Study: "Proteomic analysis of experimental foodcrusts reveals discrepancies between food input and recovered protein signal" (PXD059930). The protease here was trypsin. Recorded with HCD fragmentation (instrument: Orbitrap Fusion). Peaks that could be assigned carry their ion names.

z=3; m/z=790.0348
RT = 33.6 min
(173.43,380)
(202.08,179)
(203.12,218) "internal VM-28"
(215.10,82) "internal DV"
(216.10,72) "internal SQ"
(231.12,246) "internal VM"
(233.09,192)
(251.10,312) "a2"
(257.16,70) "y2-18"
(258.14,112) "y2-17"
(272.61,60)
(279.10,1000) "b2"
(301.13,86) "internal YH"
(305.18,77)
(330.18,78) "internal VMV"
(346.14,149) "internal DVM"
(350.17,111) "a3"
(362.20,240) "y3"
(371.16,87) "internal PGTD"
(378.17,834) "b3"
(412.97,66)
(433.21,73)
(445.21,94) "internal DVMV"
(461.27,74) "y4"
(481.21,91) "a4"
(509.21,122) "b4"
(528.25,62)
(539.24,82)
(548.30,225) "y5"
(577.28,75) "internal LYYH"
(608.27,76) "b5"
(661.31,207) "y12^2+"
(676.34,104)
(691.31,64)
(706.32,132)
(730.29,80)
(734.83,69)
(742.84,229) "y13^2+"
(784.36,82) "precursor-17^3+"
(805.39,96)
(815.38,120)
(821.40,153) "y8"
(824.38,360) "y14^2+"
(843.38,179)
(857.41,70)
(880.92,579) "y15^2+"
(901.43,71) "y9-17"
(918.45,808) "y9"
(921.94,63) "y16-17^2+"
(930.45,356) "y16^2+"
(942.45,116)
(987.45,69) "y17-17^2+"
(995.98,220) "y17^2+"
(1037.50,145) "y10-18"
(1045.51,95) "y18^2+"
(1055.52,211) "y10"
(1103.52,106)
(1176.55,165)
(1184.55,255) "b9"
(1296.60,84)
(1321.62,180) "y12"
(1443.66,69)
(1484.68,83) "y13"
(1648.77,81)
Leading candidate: YDVMVLYYHEHPGTDSVSQK
Probability correct: 99%
Modifications: none | Calculated monoisotopic mass: 2367.0841 Da | Precursor mass error: -0.7 ppm | Cleavages seen: 14 of 19 | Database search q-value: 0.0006 | From protein: Calsequestrin (LOC106600326, A0A1S3R5J0) | Protein positions: 50-69 | Species: Salmo salar | Stretches of unproven order: Y1-D2, G13-D15, S18-K20